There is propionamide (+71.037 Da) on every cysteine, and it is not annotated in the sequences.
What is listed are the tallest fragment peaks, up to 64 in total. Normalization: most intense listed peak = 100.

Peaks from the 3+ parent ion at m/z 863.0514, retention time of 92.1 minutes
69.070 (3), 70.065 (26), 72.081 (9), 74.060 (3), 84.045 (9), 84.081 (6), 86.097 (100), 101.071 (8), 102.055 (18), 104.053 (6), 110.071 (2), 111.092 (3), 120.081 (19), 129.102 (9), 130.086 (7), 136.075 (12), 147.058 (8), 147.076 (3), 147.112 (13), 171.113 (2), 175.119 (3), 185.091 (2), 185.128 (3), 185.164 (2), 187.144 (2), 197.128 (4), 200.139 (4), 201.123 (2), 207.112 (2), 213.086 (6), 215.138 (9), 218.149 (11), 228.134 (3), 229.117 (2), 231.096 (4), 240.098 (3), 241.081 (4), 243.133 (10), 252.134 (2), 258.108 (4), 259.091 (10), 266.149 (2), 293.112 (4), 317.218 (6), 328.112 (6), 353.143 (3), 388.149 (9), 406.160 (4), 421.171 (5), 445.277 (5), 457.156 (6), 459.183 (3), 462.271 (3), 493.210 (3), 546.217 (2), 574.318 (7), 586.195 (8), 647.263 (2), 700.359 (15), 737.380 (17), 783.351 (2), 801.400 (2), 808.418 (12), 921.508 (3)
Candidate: EEFASTCPDDEEIELAYEQVAK
Probability: 90%
Modified residues: only the fixed ones | Chemical formula: C111H167N25O44S | Error: +0.2 ppm | Species: Homo sapiens | Stretches of unproven order: A4-E14
Labelled peaks:
imm P 70.065
imm V 72.081
y1^2 74.060
imm E-H2O 84.045
imm K-NH3 84.081
imm L/I 86.097
imm Q 101.071
a1 102.055
imm F 120.081
y1-H2O 129.102
y1-NH3 130.086
imm Y 136.075
y1 147.112
int(VA) 171.113
int(PD-CO) 185.091
int(LA) 185.128
y2-H2O 200.139
y2-NH3 201.123
int(PD) 213.086
int(EI-CO) 215.138
y2 218.149
int(QV) 228.134
a2 231.096
int(EQ-H2O) 240.098
b2-H2O 241.081
int(EI) 243.133
int(EQ) 258.108
b2 259.091
int(YE) 293.112
y3 317.218
int(PDD) 328.112
b3-H2O 388.149
b3 406.160
int(YEQ) 421.171
y4 445.277
int(PDDE) 457.156
b4-H2O 459.183
b5-H2O 546.217
y5 574.318
int(PDDEE) 586.195
b6-H2O 647.263
y6 737.380
y7 808.418
y8 921.508

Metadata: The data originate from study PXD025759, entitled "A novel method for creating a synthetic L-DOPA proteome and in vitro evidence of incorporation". The sample was prepared from Homo sapiens. The sample: strain: SH-SY5Y; material: cell lysate tryptic digest (pooled, untreated cells); treatment: none (unconverted control digest); dose: none. The protein sample was treated with trypsin for digestion. The mass spectrometer was Q Exactive.